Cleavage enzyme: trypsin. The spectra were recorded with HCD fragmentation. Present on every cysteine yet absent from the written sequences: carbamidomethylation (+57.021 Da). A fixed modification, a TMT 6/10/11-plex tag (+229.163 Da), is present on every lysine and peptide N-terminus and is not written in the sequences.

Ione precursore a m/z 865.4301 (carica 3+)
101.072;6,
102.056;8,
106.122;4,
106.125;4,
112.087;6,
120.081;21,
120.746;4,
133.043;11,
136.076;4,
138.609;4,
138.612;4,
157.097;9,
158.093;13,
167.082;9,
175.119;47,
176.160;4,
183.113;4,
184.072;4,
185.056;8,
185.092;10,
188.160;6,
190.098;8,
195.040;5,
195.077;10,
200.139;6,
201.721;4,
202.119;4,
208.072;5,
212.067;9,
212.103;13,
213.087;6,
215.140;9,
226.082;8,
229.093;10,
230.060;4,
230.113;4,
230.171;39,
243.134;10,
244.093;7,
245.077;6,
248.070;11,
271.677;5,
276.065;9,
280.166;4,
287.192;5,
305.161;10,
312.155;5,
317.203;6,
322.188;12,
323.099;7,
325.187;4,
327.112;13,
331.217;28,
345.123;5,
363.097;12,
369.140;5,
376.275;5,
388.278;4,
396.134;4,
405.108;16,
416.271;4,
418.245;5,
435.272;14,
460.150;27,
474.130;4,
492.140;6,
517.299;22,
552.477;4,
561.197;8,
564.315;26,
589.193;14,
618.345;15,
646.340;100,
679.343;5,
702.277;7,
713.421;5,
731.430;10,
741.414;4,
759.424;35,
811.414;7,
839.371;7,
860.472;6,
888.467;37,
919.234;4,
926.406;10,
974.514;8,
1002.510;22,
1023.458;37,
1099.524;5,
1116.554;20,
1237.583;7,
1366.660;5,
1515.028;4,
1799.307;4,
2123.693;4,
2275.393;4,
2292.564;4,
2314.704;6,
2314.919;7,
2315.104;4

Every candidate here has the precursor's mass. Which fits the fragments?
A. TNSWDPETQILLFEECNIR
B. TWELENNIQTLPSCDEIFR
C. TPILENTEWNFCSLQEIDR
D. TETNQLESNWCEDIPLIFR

B - TWELENNIQTLPSCDEIFR.

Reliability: 99%
Explained peaks: [(175.12, "y1"), (322.19, "y2"), (435.27, "y3"), (564.32, "y4"), (679.34, "y5"), (839.37, "y6"), (926.41, "y7"), (1023.46, "y8"), (1237.58, "y10"), (331.22, "b1"), (517.30, "b2"), (646.34, "b3"), (759.42, "b4"), (888.47, "b5"), (1002.51, "b6"), (1116.55, "b7"), (158.09, "y1-NH3"), (305.16, "y2-NH3"), (418.25, "y3-NH3"), (741.41, "b4-H2O"), (1099.52, "b7-NH3"), (618.35, "a3"), (731.43, "a4"), (860.47, "a5"), (974.51, "a6"), (157.10, "int. PS-CO"), (167.08, "int. PS-H2O"), (185.09, "int. PS"), (202.12, "int. QT-CO"), (212.10, "int. QT-H2O"), (215.14, "int. TL"), (226.08, "int. EN-H2O"), (229.09, "int. NN"), (230.06, "int. SC-H2O"), (230.11, "int. QT"), (243.13, "int. EL"), (244.09, "int. EN"), (245.08, "int. DE"), (248.07, "int. SC"), (276.07, "int. CD"), (327.11, "int. PSC-H2O"), (345.12, "int. PSC"), (363.10, "int. SCD"), (405.11, "int. CDE"), (460.15, "int. PSCD"), (492.14, "int. SCDE"), (589.19, "int. PSCDE"), (702.28, "int. PSCDEI"), (101.07, "immonium Q"), (102.06, "immonium E"), (112.09, "immonium R-NH3"), (120.08, "immonium F"), (133.04, "immonium C(cam)"), (230.17, "tag ion")]